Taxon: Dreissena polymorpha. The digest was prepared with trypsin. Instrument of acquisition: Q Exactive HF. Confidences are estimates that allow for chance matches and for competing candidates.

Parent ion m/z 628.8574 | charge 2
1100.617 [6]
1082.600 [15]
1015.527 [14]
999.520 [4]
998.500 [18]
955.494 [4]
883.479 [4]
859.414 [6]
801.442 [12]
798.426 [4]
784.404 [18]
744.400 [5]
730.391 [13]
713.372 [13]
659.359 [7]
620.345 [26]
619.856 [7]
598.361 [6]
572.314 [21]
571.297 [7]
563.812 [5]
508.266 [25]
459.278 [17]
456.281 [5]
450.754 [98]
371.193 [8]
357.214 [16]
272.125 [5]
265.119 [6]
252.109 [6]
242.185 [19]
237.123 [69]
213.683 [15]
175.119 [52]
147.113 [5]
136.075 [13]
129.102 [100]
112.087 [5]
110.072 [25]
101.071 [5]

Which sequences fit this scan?
LKDVAAAEAGRR
Confidence in the match: 99%
Could also be: none in contention

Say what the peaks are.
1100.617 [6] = unassigned
1082.600 [15] = b11
1015.527 [14] = y10
999.520 [4] = unassigned
998.500 [18] = y10-NH3
955.494 [4] = unassigned
883.479 [4] = y9-NH3
859.414 [6] = unassigned
801.442 [12] = y8
798.426 [4] = b8
784.404 [18] = y8-NH3
744.400 [5] = unassigned
730.391 [13] = y7
713.372 [13] = y7-NH3
659.359 [7] = y6
620.345 [26] = parent-NH3^2
619.856 [7] = parent-H2O^2
598.361 [6] = b6
572.314 [21] = y11^2
571.297 [7] = y5-NH3
563.812 [5] = y11-NH3^2
508.266 [25] = y10^2
459.278 [17] = y4
456.281 [5] = b4
450.754 [98] = y9^2
371.193 [8] = unassigned
357.214 [16] = b3
272.125 [5] = AAE internal
265.119 [6] = unassigned
252.109 [6] = unassigned
242.185 [19] = b2
237.123 [69] = unassigned
213.683 [15] = unassigned
175.119 [52] = y1
147.113 [5] = unassigned
136.075 [13] = unassigned
129.102 [100] = unassigned
112.087 [5] = R-NH3 immonium
110.072 [25] = unassigned
101.071 [5] = unassigned